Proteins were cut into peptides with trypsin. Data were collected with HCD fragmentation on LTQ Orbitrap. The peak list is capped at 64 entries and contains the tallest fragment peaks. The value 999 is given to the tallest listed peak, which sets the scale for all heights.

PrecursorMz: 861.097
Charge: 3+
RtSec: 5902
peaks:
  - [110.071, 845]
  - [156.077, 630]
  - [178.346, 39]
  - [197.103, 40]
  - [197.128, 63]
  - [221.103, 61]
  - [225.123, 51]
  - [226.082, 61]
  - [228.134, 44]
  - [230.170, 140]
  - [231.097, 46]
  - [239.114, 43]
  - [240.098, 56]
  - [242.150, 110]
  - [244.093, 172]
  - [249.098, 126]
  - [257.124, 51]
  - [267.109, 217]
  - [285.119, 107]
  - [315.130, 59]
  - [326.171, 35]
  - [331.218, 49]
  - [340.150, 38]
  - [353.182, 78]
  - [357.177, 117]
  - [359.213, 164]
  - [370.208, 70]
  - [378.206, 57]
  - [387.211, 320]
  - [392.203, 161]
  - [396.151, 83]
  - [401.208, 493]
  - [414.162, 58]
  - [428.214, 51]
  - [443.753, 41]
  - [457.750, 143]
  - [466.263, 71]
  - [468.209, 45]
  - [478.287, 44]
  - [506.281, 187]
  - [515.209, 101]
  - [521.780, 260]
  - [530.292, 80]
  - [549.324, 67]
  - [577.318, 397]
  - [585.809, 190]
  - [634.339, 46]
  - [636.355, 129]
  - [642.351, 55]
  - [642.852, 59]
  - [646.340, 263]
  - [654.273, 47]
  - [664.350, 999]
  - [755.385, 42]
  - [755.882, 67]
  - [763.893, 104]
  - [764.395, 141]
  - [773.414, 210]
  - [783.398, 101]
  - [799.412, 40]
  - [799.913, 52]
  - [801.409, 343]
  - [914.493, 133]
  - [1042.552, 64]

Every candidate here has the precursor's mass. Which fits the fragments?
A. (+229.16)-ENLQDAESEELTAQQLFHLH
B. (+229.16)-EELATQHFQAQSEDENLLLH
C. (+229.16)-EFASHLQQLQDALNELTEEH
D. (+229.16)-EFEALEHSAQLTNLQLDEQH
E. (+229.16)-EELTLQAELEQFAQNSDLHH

Option C.

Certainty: 99%
Fragment ions: y1 +H (156.08), y2 +E (285.12), y3 +E (414.16), y4 +T (515.21), b1 +(+229.16)-E (359.21), b2 +F (506.28), b3 +A (577.32), b4 +S (664.35), b5 +H (801.41), b5^2 (401.21), b6 +L (914.49), b6^2 (457.75), b7 +Q (1042.55), b7^2 (521.78), b8^2 +Q (585.81), b9^2 +L (642.35), b11^2 +QD (763.89), b12^2 +A (799.41), y2-18 (267.11), y3-18 (396.15), b4-18 (646.34), b5-18 (783.40), b5-18^2 (392.20), b11-17^2 (755.39), a1 (331.22), a2 (478.29), a3 (549.32), a4 (636.36), a5 (773.41), internal-LN (228.13), internal-TE (231.10), internal-LQ (242.15), internal-QD (244.09), internal-QQ (257.12), internal-QDA (315.13), internal-LQD (357.18), internal-LQQ (370.21), internal-LQDA (428.21), imm H (110.07), intact tag (230.17), b9^2 M+1 (642.85), b11-17^2 M+1 (755.88), b11^2 M+1 (764.40), b12^2 M+1 (799.91)